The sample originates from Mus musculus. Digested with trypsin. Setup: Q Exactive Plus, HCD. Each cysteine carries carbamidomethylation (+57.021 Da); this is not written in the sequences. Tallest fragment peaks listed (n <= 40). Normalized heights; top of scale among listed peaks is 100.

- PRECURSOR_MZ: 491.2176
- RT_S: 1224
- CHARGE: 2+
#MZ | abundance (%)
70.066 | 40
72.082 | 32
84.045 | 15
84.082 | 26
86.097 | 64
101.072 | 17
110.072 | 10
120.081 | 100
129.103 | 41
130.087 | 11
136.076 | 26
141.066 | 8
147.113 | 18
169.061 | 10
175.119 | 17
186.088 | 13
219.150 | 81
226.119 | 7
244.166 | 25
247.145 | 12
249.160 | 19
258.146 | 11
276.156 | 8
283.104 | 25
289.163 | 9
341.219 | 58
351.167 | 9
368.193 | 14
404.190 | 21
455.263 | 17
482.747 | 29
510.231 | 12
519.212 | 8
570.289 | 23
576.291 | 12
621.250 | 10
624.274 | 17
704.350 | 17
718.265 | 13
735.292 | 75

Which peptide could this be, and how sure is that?
FVSEDDRN
Estimated confidence: probable

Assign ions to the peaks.
72.082	imm V
84.045	imm E-H2O
120.081	imm F
219.150	a2
247.145	b2
289.163	y2
404.190	y3
519.212	y4
718.265	y6-NH3
735.292	y6

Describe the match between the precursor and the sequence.
Using the theoretical m/z of 491.2172, one obtains an error of +0.7 ppm.

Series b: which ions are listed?
b2.

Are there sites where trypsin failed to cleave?
The count is 1, after R7.

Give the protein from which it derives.
Heat shock 70 kDa protein 4 (Hspa4, Q61316), residues 640 to 647.